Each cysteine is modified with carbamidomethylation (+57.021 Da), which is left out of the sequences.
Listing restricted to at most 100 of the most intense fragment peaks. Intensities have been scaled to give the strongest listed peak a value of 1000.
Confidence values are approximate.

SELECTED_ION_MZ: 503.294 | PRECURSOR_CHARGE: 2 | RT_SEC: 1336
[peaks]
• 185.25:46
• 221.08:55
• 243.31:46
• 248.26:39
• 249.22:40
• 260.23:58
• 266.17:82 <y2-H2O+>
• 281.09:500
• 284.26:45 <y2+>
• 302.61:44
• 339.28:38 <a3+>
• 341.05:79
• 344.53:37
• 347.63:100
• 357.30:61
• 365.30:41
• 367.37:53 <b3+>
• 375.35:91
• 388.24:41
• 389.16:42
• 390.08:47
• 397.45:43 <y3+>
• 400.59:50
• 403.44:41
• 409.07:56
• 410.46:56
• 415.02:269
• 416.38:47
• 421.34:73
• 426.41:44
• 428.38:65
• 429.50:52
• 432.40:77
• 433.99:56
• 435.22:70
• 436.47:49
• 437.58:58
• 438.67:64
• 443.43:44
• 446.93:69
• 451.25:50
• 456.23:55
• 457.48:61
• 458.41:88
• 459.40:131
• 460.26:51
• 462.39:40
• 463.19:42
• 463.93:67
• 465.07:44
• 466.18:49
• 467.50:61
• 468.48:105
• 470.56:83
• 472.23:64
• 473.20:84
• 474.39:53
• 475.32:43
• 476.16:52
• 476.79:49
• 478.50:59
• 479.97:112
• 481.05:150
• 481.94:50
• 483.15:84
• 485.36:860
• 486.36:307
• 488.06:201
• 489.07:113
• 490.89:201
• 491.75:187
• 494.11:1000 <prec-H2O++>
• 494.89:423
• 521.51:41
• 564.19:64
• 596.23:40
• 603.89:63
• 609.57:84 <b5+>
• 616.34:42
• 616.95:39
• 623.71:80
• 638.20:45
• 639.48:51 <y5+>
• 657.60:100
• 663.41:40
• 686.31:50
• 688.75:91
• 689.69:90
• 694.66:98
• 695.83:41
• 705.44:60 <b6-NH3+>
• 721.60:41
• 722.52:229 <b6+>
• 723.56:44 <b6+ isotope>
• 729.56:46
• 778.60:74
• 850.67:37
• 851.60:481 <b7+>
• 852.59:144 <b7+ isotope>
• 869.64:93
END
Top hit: SLR(+10)QNLEK(+8)
Reliability: confident
Modifications: a heavy SILAC label on R3 and a heavy SILAC label on K8 | Share of listed intensity explained: 23% | Taxon: Staphylococcus aureus

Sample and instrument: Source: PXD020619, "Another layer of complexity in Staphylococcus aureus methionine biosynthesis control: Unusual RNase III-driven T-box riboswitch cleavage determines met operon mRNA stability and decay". This one is from Staphylococcus aureus subsp. aureus str. Newman. Proteolysis: trypsin. Precursor fragmentation: CID. MS2 resolution: low (0.5 m/z tolerance).